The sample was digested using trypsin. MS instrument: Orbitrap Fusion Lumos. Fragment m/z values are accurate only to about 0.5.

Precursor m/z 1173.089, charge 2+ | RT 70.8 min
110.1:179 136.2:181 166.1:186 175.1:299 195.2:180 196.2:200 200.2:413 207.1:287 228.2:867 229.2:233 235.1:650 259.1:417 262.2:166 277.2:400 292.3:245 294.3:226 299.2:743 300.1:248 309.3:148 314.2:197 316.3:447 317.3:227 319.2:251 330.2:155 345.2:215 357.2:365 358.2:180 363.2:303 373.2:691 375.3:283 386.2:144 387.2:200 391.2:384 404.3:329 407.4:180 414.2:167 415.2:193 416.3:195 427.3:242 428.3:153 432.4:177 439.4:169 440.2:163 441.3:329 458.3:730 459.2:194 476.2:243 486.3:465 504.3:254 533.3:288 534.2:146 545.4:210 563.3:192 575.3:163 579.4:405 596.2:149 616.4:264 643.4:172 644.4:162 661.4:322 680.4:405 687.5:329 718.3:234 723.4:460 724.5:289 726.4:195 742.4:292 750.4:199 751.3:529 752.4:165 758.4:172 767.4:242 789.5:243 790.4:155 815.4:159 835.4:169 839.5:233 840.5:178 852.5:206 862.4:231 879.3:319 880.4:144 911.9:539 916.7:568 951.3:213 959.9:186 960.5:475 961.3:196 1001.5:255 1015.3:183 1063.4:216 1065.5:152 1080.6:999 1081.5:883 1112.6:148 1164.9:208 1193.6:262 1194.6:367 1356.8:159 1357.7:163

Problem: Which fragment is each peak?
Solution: immonium H 110.1, immonium Y 136.2, y1 175.1, a2 200.2, b2 228.2, b3 299.2, b4 427.3, y3 439.4, b6-H2O 643.4, b6 661.4, b7 718.3, y6 723.4, b8 789.5, b8 isotope 790.4, y7-NH3 835.4, y7 852.5, y16 2+ 911.9, y9 1080.6, y10 1193.6, y11 1356.8, y11 isotope 1357.7

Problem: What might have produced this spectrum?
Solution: LNAQPHGASLYLPMEGLNTYR
How sure: firm

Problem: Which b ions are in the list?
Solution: b2, b3, b4, b6, b7 and b8.

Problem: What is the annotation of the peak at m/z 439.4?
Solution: m/z 439.4 is due to y3, that is, the last 3 residues (TYR), charge 1+.

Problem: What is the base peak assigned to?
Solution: At m/z 1080.6: y9, corresponding to the last 9 residues (PMEGLNTYR), charge 1+.

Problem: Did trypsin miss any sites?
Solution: Missed cleavages: none.